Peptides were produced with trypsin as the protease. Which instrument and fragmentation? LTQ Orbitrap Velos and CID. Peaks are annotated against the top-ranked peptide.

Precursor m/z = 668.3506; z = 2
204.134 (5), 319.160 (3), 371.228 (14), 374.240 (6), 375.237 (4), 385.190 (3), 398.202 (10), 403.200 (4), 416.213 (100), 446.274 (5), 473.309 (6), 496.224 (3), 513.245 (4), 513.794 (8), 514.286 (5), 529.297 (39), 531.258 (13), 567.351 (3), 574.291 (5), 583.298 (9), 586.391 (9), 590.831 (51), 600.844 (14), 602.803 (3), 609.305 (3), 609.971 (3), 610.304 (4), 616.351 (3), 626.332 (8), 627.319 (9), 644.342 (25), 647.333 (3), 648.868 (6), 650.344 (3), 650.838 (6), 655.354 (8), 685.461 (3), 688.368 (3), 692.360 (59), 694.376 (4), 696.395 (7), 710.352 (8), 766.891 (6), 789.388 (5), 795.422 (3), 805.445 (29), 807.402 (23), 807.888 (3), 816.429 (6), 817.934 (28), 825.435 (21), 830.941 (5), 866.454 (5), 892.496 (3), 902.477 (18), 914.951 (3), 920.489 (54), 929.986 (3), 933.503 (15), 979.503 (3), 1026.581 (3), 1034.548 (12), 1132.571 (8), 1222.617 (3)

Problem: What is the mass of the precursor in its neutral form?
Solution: 1334.687 Da [(m/z − 1.00728) × 2].

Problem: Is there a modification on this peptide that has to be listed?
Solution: Yes: deamidation on N10.

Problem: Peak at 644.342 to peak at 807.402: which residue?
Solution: The distance between the peaks is 163.060, which fits the residue mass of tyrosine (Y), 163.063.

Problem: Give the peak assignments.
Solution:
mz,ion
416.213,y4
692.360,y6
920.489,b8
529.297,y5
805.445,y7
644.342,b6
807.402,b7
902.477,b8-H2O
933.503,y8
531.258,b5
1034.548,y9
398.202,y4-H2O
583.298,y10^2
627.319,b6-NH3
1132.571,b10
626.332,b6-H2O
789.388,b7-H2O
574.291,y10-H2O^2
204.134,y2
403.200,b4
513.245,b5-H2O
385.190,b4-H2O
319.160,y3
892.496,a8
1222.617,y11
602.803,y11-H2O^2
616.351,a6

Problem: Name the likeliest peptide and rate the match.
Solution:
1. IGMTQIYLPN(+0.98)GK: secure